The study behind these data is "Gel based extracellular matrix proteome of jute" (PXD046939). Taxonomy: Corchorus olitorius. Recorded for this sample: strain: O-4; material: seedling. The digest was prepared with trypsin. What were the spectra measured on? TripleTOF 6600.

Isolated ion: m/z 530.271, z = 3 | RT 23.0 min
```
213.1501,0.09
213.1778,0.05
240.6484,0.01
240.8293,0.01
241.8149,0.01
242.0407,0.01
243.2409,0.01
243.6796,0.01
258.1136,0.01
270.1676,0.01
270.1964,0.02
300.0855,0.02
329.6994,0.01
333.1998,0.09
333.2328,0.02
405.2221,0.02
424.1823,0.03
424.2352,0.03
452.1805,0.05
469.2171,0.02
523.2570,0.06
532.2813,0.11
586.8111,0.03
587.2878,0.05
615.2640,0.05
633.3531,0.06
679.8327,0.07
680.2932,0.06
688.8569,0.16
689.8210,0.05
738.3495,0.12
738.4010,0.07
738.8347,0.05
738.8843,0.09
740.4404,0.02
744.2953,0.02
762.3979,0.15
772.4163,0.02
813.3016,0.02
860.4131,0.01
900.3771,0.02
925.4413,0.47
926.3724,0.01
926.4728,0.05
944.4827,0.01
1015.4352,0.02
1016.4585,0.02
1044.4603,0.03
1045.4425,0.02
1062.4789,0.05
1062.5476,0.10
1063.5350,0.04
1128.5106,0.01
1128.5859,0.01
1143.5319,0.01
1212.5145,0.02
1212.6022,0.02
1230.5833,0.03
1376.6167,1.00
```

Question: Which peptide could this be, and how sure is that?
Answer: IVGEQHYETAQSVK
Reliability: confident, 99%
Alternatives: none

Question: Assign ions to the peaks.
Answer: b2+ = 213.1501, b3+ = 270.1676, y3+ = 333.1998, internal-GEQH = 452.1805, y9-NH3++ = 523.2570, y5+ = 532.2813, y10-H2O++ = 586.8111, y10-NH3++ = 587.2878, y6+ = 633.3531, y12-H2O++ = 679.8327, y12-NH3++ = 680.2932, y13++ = 738.3495, y7+ = 762.3979, y8+ = 925.4413, y9-H2O+ = 1044.4603, y9-NH3+ = 1045.4425, y9+ = 1062.5476, y9+ isotope = 1063.5350, b10+ = 1128.5106, y12+ = 1376.6167

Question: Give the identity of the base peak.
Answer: That's y12+ at m/z 1376.6167, in other words the last 12 residues (GEQHYETAQSVK), charge 1+.

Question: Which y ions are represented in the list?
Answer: y3, y5, y6, y7, y8, y9, y12 and y13.

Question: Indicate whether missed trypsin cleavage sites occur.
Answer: Count: 0.

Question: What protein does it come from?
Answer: ATP synthase subunit beta, chloroplastic (atpB, A0A517LRZ0), residues 379 to 392 (not unique: other genes encoding it, 11).